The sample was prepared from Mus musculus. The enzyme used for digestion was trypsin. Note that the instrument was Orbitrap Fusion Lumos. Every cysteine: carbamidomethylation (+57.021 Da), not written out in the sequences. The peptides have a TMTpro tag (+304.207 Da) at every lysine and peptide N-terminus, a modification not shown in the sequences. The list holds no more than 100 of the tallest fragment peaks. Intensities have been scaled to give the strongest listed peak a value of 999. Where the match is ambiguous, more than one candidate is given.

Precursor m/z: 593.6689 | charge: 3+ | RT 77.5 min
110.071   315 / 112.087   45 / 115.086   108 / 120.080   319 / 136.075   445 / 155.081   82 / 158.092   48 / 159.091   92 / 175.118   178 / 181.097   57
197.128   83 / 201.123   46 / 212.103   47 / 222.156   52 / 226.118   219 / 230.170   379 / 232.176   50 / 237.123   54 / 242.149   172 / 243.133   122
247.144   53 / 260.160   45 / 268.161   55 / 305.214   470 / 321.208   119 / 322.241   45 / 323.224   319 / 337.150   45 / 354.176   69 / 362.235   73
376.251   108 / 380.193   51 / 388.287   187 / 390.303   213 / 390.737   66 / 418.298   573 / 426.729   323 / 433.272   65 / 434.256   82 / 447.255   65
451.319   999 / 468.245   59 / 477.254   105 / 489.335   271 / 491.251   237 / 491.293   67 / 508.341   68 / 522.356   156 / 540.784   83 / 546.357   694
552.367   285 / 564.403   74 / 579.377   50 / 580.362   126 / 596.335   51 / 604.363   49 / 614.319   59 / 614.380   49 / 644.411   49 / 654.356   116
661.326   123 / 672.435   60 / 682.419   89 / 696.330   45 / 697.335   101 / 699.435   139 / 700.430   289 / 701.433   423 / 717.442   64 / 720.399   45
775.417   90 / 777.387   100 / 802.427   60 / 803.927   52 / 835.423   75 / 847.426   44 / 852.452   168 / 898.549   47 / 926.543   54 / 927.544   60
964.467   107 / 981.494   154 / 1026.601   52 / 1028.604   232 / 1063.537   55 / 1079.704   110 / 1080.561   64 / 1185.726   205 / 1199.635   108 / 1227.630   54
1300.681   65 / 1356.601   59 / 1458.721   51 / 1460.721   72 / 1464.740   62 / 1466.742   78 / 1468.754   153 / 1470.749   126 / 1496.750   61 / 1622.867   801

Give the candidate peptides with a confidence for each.
REFDEVFTK, confident, 99%

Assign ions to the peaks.
451.319 y1 +K; 552.367 y2 +T; 699.435 y3 +F; 927.544 y5 +EV; 852.452 b4; 426.729 b4 2+; 981.494 b5 +E; 491.251 b5 2+; 1080.561 b6 +V; 540.784 b6 2+; 1227.630 b7 +F; 614.319 b7 2+; 1300.681 y8-H2O; 720.399 b3-NH3; 835.423 b4-NH3; 964.467 b5-NH3; 1063.537 b6-NH3; 1199.635 a7; 112.087 R-NH3 immonium; 120.080 F immonium; 305.214 tag ion